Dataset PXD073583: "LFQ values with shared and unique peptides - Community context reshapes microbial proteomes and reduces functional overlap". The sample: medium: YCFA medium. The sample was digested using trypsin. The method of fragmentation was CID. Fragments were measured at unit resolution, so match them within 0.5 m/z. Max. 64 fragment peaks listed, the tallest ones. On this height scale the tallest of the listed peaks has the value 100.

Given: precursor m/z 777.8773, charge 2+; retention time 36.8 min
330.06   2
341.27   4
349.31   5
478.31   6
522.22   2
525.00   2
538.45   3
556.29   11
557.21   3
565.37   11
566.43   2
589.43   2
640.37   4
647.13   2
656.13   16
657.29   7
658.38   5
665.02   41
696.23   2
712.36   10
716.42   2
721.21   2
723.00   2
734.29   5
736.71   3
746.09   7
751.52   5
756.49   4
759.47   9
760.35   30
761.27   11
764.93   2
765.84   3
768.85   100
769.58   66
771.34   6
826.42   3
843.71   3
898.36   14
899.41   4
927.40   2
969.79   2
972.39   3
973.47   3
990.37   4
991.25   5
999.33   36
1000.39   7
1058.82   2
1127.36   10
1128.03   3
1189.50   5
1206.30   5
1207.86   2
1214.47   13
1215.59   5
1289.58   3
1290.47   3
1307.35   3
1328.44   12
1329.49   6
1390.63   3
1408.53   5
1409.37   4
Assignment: IINSQTWM(ox)SETTK, probability 99%
Molecular formula: C66H107N17O24S; Calculated mass: 1553.7396 Da; Error: +0.3 ppm; Cleavages seen: 10 of 12; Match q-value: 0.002; Species: Butyrivibrio fibrisolvens; Measured neutral mass: 1553.740 Da; Specificity: one end was not made by the enzyme; Residues the ladder does not order: none
Labelled peaks: 768.85 parent-H2O++; 665.02 y11++; 999.33 y8; 898.36 y7; 1214.47 y10; 1328.44 y11; 565.37 y5; 556.29 b5; 1127.36 y9; 712.36 y6; 1000.39 y8 M+1; 478.31 y4; 1329.49 y11 M+1; 349.31 y3; 1189.50 b10-NH3; 1408.53 b12; 1215.59 y10 M+1; 899.41 y7 M+1; 990.37 b8; 341.27 b3; 640.37 b6-NH3; 1409.37 b12 M+1; 826.42 b7-NH3; 973.47 b8-NH3; 1390.63 b12-H2O; 972.39 b8-H2O; 557.21 b5 M+1; 1289.58 b11-H2O; 566.43 y5 M+1